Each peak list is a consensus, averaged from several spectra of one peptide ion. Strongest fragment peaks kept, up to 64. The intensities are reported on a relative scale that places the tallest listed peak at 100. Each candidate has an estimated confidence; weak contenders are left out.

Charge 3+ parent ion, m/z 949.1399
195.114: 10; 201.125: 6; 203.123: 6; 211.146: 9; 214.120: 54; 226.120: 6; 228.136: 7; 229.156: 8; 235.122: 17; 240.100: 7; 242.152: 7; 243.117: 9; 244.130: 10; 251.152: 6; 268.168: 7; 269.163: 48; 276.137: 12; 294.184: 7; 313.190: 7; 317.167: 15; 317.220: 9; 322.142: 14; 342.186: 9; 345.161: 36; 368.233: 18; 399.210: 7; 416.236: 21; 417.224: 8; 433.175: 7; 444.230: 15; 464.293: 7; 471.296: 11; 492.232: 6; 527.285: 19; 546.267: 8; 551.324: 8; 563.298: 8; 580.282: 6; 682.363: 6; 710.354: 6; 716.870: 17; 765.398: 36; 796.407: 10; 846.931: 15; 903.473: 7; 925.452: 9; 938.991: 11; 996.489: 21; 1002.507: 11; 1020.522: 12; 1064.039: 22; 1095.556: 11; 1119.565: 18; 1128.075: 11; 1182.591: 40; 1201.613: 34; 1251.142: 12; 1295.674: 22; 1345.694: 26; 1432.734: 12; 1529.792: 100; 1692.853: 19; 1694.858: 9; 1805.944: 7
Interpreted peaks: 201.125 [internal LS], 214.120 [b3], 235.122 [internal PH], 251.152 [internal HL], 276.137 [internal FQ], 317.167 [a4], 317.220 [y3], 322.142 [internal SYA], 345.161 [b4], 416.236 [a5], 444.230 [b5], 464.293 [y4], 551.324 [y5], 682.363 [y6], 716.870 [y13^2], 765.398 [y14^2], 796.407 [y7], 846.931 [y15^2], 903.473 [y16^2], 925.452 [y8], 938.991 [y17^2], 996.489 [y9], 1020.522 [y18^2], 1064.039 [y19^2], 1095.556 [y10], 1119.565 [y20-NH3^2], 1128.075 [y20^2], 1182.591 [y11], 1201.613 [y21^2], 1251.142 [y22^2], 1295.674 [y12], 1432.734 [y13], 1529.792 [y14], 1692.853 [y15], 1805.944 [y16]
Suggested sequence: GVGMVFQSYALYPHLSVAENMSFGLK
Probability correct: 99%
Could also be: none in contention
Modified residues: none | Formula: C131H197N31O36S2 | Calculated monoisotopic mass: 2844.3979 Da | Backbone bonds with an ion: 21 of 25 | Protein match: Maltose/maltodextrin import ATP-binding protein MalK (malK, P68187) | Protein's organism: Escherichia coli | Order not fixed by the main ion series: G1-G3, G24-K26

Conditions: Sample origin: Escherichia coli. Precursors were fragmented using HCD.